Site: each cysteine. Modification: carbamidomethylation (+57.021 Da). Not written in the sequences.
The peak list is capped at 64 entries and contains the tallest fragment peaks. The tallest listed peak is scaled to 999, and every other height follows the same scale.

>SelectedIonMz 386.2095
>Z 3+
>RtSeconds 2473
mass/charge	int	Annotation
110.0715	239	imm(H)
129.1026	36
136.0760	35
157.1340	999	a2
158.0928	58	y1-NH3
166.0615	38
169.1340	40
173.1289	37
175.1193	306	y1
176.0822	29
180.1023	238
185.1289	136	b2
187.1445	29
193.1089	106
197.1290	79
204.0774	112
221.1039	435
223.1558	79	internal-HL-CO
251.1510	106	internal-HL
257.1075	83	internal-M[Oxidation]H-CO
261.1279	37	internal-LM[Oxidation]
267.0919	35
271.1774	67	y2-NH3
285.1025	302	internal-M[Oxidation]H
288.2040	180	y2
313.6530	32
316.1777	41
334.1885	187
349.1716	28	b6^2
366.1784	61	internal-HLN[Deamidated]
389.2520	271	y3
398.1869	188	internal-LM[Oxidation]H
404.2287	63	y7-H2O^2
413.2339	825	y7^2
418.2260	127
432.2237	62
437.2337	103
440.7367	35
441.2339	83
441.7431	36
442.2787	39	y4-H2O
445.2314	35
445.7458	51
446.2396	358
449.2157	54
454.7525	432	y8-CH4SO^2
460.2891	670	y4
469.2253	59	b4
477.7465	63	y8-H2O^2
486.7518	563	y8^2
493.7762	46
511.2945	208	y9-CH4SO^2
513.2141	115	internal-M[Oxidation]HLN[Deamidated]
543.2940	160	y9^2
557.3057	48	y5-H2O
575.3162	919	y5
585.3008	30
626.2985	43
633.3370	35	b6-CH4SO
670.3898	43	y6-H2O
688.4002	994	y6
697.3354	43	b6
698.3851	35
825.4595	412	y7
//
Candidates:
- ALM[Oxidation]HLN[Deamidated]ATLR | 99%
PTMs: oxidation on M3 and deamidation on N6 | Monoisotopic mass: 1155.6070 Da | Precursor error: -0.3 ppm | Backbone bonds with an ion: 9 of 9 | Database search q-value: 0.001 | Species: Homo sapiens | Measured neutral mass: 1155.607 Da | Order not fixed by the main ion series: none

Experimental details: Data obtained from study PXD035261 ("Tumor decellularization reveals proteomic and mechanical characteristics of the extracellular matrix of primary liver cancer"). The sample material stems from Homo sapiens. The digestion used trypsin. The measurements used Orbitrap Fusion Lumos as the mass spectrometer and HCD for fragmentation.